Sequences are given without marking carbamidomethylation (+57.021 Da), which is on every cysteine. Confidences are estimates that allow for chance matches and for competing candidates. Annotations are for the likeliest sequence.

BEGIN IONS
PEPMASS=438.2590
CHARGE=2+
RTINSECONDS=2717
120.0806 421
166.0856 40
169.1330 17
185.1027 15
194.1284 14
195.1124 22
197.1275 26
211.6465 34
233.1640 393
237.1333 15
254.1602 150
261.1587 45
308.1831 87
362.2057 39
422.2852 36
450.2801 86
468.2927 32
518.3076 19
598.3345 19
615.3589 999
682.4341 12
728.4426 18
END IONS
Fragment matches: 166.0856 is y1 | 362.2057 is y3 | 518.3076 is y4 | 615.3589 is y5 | 308.1831 is y5++ | 728.4426 is y6 | 261.1587 is b2 | 598.3345 is y5-NH3 | 233.1640 is a2 | 169.1330 is int PV-CO | 197.1275 is int PV | 254.1602 is int PR | 450.2801 is int PRPV | 120.0806 is F immonium
Candidates:
  FLPRPVF (confidence 0.99)
Elemental formula: C45H66N10O8 | Calculated monoisotopic mass: 874.5065 Da | Intensity explained: 93%

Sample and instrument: organism=Homo sapiens. Note that fragmentation was by HCD.